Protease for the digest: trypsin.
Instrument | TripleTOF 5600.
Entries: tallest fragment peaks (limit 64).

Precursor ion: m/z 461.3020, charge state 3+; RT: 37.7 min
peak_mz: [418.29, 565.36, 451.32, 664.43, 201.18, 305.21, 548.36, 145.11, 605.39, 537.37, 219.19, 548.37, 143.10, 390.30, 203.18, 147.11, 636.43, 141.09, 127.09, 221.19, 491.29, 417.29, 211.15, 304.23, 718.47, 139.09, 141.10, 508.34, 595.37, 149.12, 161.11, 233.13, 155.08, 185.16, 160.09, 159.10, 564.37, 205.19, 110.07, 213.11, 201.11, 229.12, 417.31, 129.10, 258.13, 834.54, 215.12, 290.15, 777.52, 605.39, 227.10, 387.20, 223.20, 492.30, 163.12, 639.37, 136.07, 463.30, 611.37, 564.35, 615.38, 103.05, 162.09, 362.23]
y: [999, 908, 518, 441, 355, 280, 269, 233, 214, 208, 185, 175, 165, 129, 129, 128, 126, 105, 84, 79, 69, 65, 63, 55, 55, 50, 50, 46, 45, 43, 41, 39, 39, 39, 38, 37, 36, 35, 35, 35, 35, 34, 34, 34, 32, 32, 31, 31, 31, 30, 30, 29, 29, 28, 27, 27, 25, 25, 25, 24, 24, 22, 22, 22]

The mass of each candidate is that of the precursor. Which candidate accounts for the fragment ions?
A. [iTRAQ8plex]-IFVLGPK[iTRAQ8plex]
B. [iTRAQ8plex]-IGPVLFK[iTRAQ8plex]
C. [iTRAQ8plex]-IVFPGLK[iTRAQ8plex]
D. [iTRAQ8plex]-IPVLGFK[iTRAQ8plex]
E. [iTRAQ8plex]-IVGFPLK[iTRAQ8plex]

A

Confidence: very strong, 99%
Peak assignments:
418.29  b(1)
565.36  b(2)
451.32  y(1)
664.43  b(3)
305.21  whole tag
605.39  y(3)
537.37  a(2)
548.37  y(2)
390.30  a(1)
636.43  a(3)
127.09  int(GP-28)
718.47  y(4)
155.08  int(GP)
834.54  b(5)
777.52  b(4)